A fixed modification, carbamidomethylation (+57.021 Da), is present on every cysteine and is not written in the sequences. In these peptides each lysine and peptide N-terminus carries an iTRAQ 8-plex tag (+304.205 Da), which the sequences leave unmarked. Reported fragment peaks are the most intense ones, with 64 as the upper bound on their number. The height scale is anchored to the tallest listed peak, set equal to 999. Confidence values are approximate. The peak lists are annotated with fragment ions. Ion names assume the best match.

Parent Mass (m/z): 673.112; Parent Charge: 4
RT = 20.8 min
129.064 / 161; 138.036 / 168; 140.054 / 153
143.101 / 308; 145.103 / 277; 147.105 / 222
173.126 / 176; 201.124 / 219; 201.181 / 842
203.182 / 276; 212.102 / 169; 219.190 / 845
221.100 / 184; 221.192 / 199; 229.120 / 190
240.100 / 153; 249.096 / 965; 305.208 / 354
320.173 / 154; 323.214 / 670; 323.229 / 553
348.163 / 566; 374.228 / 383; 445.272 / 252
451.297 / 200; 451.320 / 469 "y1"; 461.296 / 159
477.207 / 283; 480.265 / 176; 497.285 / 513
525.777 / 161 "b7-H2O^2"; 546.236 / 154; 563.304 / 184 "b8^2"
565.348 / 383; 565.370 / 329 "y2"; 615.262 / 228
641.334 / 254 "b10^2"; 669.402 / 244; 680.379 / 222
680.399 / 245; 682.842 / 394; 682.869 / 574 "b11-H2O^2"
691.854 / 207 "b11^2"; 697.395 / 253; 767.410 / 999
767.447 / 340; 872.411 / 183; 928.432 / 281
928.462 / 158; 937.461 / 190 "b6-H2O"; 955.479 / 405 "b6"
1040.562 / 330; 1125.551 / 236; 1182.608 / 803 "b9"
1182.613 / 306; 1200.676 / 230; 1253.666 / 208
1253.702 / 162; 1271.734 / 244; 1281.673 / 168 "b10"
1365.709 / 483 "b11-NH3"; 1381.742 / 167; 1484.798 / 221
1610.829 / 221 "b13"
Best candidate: Q[Ammonia-loss]HVESSLGGVTVEEAISNNK
Reliability: 0.25
Other candidates: none
Measured neutral mass: 2688.419 Da

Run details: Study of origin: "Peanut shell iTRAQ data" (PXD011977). Biological source: Arachis hypogaea. The sample: run type: fraction series; material: shell; extract: high-pH reversed-phase peptide fraction; itraq channels: mixed treatment conditions. Digestion was done with trypsin. The data come from TripleTOF 5600.